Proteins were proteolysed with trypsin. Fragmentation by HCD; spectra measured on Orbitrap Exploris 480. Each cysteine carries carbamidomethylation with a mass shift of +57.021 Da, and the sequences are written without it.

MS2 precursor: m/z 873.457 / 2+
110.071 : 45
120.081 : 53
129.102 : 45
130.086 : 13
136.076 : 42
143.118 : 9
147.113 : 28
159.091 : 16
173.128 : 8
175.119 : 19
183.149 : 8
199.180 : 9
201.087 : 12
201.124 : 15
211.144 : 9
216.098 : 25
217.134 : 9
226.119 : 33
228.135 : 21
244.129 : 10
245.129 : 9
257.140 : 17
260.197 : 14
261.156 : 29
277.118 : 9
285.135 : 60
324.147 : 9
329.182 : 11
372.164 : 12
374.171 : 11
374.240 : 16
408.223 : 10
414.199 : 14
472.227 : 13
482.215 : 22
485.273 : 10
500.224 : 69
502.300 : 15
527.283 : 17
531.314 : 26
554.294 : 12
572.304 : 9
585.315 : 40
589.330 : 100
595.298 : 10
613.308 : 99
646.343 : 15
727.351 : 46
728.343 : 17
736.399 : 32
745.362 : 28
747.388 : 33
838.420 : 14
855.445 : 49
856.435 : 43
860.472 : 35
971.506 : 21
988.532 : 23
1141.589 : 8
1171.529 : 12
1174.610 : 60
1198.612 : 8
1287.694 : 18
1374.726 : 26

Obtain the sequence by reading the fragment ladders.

The uncharged mass of the precursor at m/z 873.457 (2+) is 1744.899 Da.

Reading from the C-terminal end, the y series starts at water plus a proton (19.018):
y1 147.113: +128.095 = K
y2 260.197: +113.084 = L/I
y(n) 531.314: +271.117 = a gap, perhaps D + R
y(n) 646.343: +115.029 = D
y(n) 747.388: +101.045 = T
y(n) 860.472: +113.084 = L/I
y(n) 988.532: +128.060 = Q
y(n) 1174.610: +186.078 = W
y(n) 1287.694: +113.084 = L/I
y(n) 1374.726: +87.032 = S
Last y ion to MH+: 371.18 = an unassigned stretch

b series (read from the N-terminus; start 1.007, a proton):
b(n) 244.129: +243.122 = a gap, perhaps D + K, or R + S
b(n) 572.304: +328.175 = an unassigned stretch

Joining the ladders at b 244.129 and y 1374.726: 128.06 = Q

Combined: <gap 243.122>QSLWQLTD<gap 271.117>LK. These steps give only the mass of each gap. Any L could be I.

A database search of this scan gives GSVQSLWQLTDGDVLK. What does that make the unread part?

GSV weighs 243.122, for the gap of 243.122.
GDV weighs 271.117, for the gap of 271.117.
Whole peptide: calculated 1744.900 Da, measured 1744.899.

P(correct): 0.99
Fragment matches: [(129.102, "y1-H2O"), (130.086, "y1-NH3"), (147.113, "y1"), (159.091, "immonium W"), (226.119, "b3-H2O"), (244.129, "b3"), (260.197, "y2"), (329.182, "int QSL"), (531.314, "y5"), (554.294, "b6-H2O"), (572.304, "b6"), (646.343, "y6"), (747.388, "y7"), (860.472, "y8"), (971.506, "y9-NH3"), (988.532, "y9"), (1174.610, "y10"), (1287.694, "y11"), (1374.726, "y12")]